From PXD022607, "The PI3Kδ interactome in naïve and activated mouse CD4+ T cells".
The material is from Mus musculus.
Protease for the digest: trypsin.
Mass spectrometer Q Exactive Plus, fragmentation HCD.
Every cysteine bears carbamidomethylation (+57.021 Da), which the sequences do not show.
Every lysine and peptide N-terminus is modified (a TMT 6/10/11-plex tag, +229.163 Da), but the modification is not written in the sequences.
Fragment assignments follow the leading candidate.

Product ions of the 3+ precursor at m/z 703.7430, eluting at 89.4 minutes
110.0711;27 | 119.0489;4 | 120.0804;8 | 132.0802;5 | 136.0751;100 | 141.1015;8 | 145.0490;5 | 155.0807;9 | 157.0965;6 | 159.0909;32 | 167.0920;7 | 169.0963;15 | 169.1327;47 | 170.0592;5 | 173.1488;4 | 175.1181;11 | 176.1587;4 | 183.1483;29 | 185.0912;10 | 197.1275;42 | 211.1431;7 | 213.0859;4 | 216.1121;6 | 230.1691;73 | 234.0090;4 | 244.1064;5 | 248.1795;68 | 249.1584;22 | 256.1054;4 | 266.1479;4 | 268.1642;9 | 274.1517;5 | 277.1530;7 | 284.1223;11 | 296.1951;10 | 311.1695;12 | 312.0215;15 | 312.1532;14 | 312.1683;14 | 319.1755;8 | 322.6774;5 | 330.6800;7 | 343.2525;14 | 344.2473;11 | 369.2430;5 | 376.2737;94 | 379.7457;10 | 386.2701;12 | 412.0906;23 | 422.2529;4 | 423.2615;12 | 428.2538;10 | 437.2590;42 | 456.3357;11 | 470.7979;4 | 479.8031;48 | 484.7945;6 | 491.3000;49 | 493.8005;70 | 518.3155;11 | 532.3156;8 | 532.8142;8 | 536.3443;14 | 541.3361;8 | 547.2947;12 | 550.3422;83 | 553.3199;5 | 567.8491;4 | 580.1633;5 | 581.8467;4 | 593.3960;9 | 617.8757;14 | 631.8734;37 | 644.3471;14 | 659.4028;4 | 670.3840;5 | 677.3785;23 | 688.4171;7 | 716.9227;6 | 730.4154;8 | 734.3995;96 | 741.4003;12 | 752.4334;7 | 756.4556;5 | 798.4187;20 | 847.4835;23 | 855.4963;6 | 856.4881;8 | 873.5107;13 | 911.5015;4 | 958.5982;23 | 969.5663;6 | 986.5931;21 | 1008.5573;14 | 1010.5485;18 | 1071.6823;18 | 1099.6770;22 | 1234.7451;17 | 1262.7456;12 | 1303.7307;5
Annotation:
- 376.27: y1 +K
- 491.30: y2 +D
- 677.38: y3 +W
- 734.40: y4 +G
- 847.48: y5 +I
- 1010.55: y6 +Y
- 386.27: b1 +R
- 873.51: b6
- 437.26: b6(2+)
- 986.59: b7 +L
- 493.80: b7(2+)
- 1099.68: b8 +L
- 550.34: b8(2+)
- 1262.75: b9 +Y
- 631.87: b9(2+)
- 688.42: b10(2+) +I
- 716.92: b11(2+) +G
- 330.68: y3-NH3(2+)
- 670.38: b4-NH3
- 855.50: b6-H2O
- 856.49: b6-NH3
- 428.25: b6-H2O(2+)
- 969.57: b7-NH3
- 484.79: b7-H2O(2+)
- 541.34: b8-H2O(2+)
- 958.60: a7
- 1071.68: a8
- 1234.75: a9
- 157.10: internal GV
- 216.11: internal GW-CO
- 244.11: internal GW
- 249.16: internal LY-CO
- 277.15: internal LY
- 120.08: immonium F
- 136.08: immonium Y
- 159.09: immonium W
- 230.17: whole tag
Best candidate: RPFGVSLLYIGWDK, probability 0.99
Modifications: only the fixed ones; Molecular formula: C96[13C]8H159N21[15N]2O23; Calculated mass: 2108.2188 Da; Error: -5.5 ppm; Matched intensity: 57%; Backbone bonds with an ion: 9 of 13; Measured neutral mass: 2108.207 Da; Residues whose order the peaks leave open: P2-S6